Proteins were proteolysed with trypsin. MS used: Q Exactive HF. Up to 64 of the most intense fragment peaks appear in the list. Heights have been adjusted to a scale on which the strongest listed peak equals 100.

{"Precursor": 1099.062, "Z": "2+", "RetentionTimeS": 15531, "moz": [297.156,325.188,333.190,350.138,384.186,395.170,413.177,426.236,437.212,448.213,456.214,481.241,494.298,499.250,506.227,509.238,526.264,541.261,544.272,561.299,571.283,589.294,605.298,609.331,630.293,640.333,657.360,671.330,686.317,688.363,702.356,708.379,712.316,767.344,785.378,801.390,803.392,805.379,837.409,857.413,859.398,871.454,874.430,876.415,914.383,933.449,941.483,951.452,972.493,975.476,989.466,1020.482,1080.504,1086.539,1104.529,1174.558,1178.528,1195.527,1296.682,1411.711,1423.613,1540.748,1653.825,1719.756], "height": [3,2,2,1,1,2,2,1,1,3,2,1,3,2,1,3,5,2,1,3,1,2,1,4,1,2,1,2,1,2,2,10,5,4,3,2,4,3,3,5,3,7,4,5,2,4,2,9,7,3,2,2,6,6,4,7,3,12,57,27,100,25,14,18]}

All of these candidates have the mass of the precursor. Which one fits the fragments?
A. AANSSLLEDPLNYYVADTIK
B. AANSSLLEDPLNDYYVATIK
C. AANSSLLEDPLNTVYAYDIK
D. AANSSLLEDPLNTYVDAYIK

D = AANSSLLEDPLNTYVDAYIK. Matching the b and y ions to the spectrum gives 8 for A, 8 for B, 10 for C and 12 for D.

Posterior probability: 99%
Assigned peaks:
  494.298 y(4)
  609.331 y(5)
  708.379 y(6)
  871.454 y(7)
  972.493 y(8)
  1086.539 y(9)
  1296.682 y(11)
  1411.711 y(12)
  1540.748 y(13)
  1653.825 y(14)
  544.272 b(6)
  657.360 b(7)
  413.177 b(5)-H2O
  526.264 b(6)-H2O
  640.333 b(7)-NH3
  325.188 int. PLN
  426.236 int. PLNT
  589.294 int. PLNTY
  688.363 int. PLNTYV
Probable co-eluting peptide: FTEQVEAAVEALSSDPAQPMDENEFIDASR [z=3] - y(3) 333.190, y(4) 448.213, b(4) 506.227, y(5) 561.299, y(7) 837.409, y(8) 951.452, b(9) 975.476, y(10) 1195.527, y(12) 1423.613, y(15) 1719.756